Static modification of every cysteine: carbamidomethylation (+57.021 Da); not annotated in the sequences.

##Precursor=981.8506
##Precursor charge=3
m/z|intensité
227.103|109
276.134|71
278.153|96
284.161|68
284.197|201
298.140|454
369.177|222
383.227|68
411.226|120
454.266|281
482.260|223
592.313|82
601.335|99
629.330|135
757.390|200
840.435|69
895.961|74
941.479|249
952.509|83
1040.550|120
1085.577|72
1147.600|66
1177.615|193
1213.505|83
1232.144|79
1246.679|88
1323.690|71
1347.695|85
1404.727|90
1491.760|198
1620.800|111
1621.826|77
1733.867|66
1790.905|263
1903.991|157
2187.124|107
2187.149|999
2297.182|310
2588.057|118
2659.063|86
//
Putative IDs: {"APEALFQPSVLGLESGGIHVTTFNSIMK": "high"}
Modified residues: none
Bonds covered: 18 of 27
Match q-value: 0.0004
Residues whose order the peaks leave open: A1-E3, P8-S9, G17-I18, V20-T21, T22-F23, N24-I26, M27-K28
Explained peaks:
mz,ion
227.103,internal-PE
276.134,internal-FQ
278.153,y2
284.161,internal-PSV
284.197,internal-LGL
298.140,b3
369.177,b4
411.226,internal-PEAL
454.266,a5
482.260,b5
592.313,y5
601.335,a6
629.330,b6
757.390,b7
840.435,y7
895.961,y17^2
941.479,b9
952.509,b19^2
1040.550,b10
1085.577,y21-NH3^2
1177.615,y10
1323.690,y25^2
1347.695,y12
1404.727,y13
1491.760,y14
1620.800,y15
1733.867,y16
1790.905,y17
1903.991,b19
2187.149,y21
2297.182,y22-H2O

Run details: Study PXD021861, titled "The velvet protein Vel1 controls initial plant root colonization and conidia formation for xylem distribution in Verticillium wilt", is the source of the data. The sample is from Verticillium dahliae JR2. The sample: strain: JR2; material: mycelium; medium: potato dextrose medium; time: 72 h growth; extract: GFP-Trap affinity pull-down. Proteins were cut into peptides with trypsin. Acquisition was done on Q Exactive HF. Peaks come from MaxQuant's processed lists, in which most multiply charged fragments are given as 1+.